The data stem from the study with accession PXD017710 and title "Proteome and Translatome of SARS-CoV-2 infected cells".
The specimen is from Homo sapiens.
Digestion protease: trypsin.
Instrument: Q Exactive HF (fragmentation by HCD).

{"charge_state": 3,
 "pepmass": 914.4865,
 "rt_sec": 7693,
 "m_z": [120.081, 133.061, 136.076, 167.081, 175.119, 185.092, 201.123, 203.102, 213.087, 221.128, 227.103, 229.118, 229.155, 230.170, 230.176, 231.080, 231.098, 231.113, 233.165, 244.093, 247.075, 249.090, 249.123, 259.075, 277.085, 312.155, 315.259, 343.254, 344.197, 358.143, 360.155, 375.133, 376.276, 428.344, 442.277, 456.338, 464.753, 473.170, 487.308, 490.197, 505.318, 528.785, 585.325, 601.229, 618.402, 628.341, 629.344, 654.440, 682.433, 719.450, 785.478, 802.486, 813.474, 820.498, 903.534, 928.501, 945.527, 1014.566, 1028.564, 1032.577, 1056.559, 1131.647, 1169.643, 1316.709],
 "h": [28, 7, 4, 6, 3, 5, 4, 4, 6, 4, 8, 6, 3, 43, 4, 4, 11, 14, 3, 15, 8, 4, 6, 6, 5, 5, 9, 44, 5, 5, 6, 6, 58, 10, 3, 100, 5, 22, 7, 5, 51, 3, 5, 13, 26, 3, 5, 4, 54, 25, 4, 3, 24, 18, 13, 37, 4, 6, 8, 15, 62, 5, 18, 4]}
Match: [+229.1629]-LIPEMDQIFTEVEM[+15.9949]TTLEK[+229.1629] - 99%
Mods: a TMT 6/10/11-plex tag on the N-terminus, oxidation on M14 and a TMT 6/10/11-plex tag on K19
Formula: C116[13C]8H203N23[15N]2O39S2
Error: +2.0 ppm
Intensity explained: 90%
Bonds covered: 13 of 18
Protein: Hypoxia up-regulated protein 1 (HYOU1, Q9Y4L1)
Species: Homo sapiens
Observed mass: 2740.438 Da
Stretches of unproven order: P3-E4, T10-M14
Fragment matches: 376.276 [y(1)+ +K[+229.1629]], 505.318 [y(2)+ +E], 618.402 [y(3)+ +L], 719.450 [y(4)+ +T], 820.498 [y(5)+ +T], 343.254 [b(1)+ +[+229.1629]-L], 456.338 [b(2)+ +I], 682.433 [b(4)+ +PE], 813.474 [b(5)+ +M], 928.501 [b(6)+ +D], 1056.559 [b(7)+ +Q], 1169.643 [b(8)+ +I], 1316.709 [b(9)+ +F], 487.308 [y(2)-H2O+], 802.486 [y(5)-H2O+], 903.534 [y(6)-CH4SO+], 1032.577 [y(7)-CH4SO+], 1131.647 [y(8)-CH4SO+], 315.259 [a(1)+], 428.344 [a(2)+], 654.440 [a(4)+], 785.478 [a(5)+], 1028.564 [a(7)+], 185.092 [int. TT-H2O], 201.123 [int. EV-CO], 203.102 [int. TT], 213.087 [int. TE-H2O], 221.128 [int. FT-CO], 227.103 [int. PE], 229.118 [int. EV], 231.080 [int. M[+15.9949]T-H2O], 231.098 [int. TE], 231.113 [int. FT-H2O], 244.093 [int. DQ], 247.075 [int. MD], 249.090 [int. M[+15.9949]T], 249.123 [int. FT], 259.075 [int. EM[+15.9949]-H2O], 277.085 [int. EM[+15.9949]], 358.143 [int. PEM], 375.133 [int. MDQ], 473.170 [int. PEMD], 601.229 [int. PEMDQ], 120.081 [Imm-F], 230.170 [whole tag]